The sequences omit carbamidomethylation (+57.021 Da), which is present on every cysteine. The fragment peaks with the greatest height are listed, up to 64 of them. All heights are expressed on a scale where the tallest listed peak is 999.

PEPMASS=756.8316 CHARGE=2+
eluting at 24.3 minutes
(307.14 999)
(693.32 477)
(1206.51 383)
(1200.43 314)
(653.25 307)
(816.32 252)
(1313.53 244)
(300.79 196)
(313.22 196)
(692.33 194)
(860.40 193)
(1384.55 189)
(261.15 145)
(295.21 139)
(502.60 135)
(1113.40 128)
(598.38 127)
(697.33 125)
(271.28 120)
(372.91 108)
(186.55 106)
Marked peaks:
307.14 y2+
653.25 y6+
816.32 y7+
1113.40 y9+
1200.43 y10+
1313.53 y11+
1384.55 y12+
313.22 b3+
697.33 b6+
860.40 b7+
1206.51 b11+
295.21 b3-H2O+
Sequence: KAISCHYGSSDCK 99%
Mods: only the fixed ones | Elemental formula: C61H97N19O22S2 | Matched intensity: 68% | Protein: Phytanoyl-CoA dioxygenase, peroxisomal (Phyh, P57093) | Location: 276-288 | Taxon: Rattus norvegicus | Neutral mass: 1511.649 Da

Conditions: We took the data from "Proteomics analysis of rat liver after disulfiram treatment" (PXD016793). The sample was obtained from Rattus norvegicus. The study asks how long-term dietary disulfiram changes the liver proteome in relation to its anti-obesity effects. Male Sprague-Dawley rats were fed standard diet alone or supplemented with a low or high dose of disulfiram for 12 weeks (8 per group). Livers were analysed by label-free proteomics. Sample conditions: strain: Sprague-Dawley; material: liver; treatment: none (standard diet alone); dose: 0 mg/kg body weight; medium: standard diet; time: 12 weeks. Cleaved with trypsin. These are HCD spectra acquired on Q Exactive.